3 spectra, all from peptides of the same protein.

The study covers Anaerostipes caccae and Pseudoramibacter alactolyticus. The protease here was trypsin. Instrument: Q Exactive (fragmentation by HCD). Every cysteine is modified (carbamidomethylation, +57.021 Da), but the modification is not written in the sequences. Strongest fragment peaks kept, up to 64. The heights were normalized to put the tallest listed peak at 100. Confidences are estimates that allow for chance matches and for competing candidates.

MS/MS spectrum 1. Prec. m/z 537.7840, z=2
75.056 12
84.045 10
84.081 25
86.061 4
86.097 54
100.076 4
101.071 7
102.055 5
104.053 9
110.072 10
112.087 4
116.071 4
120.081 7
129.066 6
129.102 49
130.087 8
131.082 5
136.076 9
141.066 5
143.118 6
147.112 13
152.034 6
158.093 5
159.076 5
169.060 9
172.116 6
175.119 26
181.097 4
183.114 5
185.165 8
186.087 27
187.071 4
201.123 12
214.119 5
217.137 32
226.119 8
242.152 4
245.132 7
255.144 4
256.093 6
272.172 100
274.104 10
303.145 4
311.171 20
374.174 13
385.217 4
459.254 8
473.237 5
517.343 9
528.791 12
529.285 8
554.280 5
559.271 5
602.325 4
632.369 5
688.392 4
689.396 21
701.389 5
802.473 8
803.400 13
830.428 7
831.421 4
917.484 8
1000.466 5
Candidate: MIEVSKDPR
Confidence in the match: secure, 99%
Fragment assignments: 272.172 (y2) | 86.097 (immonium L/I) | 217.137 (a2) | 175.119 (y1) | 84.081 (immonium K-NH3) | 374.174 (b3) | 803.400 (b7) | 84.045 (immonium E-H2O) | 104.053 (immonium M) | 245.132 (b2) | 830.428 (y7) | 102.055 (immonium E) | 701.389 (y6) | 473.237 (b4) | 158.093 (y1-NH3) | 112.087 (immonium R-NH3) | 602.325 (y5) | 255.144 (y2-NH3)

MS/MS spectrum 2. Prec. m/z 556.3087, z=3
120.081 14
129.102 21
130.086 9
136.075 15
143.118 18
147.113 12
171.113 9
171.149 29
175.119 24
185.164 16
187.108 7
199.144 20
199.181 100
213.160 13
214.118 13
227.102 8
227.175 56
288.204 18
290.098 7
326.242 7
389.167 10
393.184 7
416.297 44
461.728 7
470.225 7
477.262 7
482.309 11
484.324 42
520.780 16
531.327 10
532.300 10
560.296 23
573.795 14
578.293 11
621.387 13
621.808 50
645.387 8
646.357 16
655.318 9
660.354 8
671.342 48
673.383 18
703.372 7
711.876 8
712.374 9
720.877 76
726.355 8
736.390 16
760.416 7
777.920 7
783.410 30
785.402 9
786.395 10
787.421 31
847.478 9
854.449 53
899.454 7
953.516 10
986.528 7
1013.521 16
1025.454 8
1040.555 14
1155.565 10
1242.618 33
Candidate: IIVVSDSVAHDDLRK
Confidence in the match: secure, 99%
Fragment assignments: 199.181 (a2) | 720.877 (y13^2) | 227.175 (b2) | 854.449 (y7) | 621.808 (y11^2) | 671.342 (y12^2) | 416.297 (y3) | 1242.618 (y11) | 783.410 (y6) | 171.149 (internal VV-CO) | 129.102 (y1-H2O) | 199.144 (internal VV) | 143.118 (internal VA-CO) | 185.164 (internal IV-CO) | 646.357 (y5) | 520.780 (y9^2) | 1040.555 (y9) | 213.160 (internal IV) | 147.113 (y1) | 578.293 (y10^2) | 1155.565 (y10) | 953.516 (y8) | 531.327 (y4) | 389.167 (internal VSDS) | 171.113 (internal VA) | 712.374 (y13-NH3^2) | 130.086 (y1-NH3) | 711.876 (y13-H2O^2) | 290.098 (internal SDS) | 326.242 (b3) | 187.108 (internal VS) | 477.262 (y8^2)

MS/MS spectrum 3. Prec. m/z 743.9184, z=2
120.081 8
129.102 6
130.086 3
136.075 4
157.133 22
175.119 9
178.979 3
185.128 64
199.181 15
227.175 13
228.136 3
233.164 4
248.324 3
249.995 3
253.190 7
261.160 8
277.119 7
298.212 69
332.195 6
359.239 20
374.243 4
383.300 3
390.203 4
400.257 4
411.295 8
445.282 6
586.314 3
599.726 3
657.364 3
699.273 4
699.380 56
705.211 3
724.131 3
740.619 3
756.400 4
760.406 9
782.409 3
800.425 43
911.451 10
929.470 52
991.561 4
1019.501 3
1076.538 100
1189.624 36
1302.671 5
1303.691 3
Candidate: ALLLFETPQDALR
Confidence in the match: secure, 99%
Fragment assignments: 1076.538 (y9) | 298.212 (b3) | 185.128 (b2) | 699.380 (y6) | 929.470 (y8) | 800.425 (y7) | 1189.624 (y10) | 157.133 (a2) | 359.239 (y3) | 199.181 (internal LL-CO) | 227.175 (internal LL) | 911.451 (y8-H2O) | 175.119 (y1) | 411.295 (b4) | 120.081 (immonium F) | 261.160 (internal LF) | 277.119 (internal FE) | 233.164 (internal LF-CO) | 390.203 (internal LFE) | 374.243 (internal LLF) | 586.314 (y10-H2O^2) | 782.409 (y7-H2O) | 383.300 (a4)

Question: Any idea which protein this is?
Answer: PTS system mannose-specific EIIAB component (ANACAC_03618, B0MJ13, Anaerostipes caccae).

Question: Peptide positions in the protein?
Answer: IIVVSDSVAHDDLRK (193-207), MIEVSKDPR (228-236), ALLLFETPQDALR (242-254).

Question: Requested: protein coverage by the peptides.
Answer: That is 37 of 328 residues, so 11%.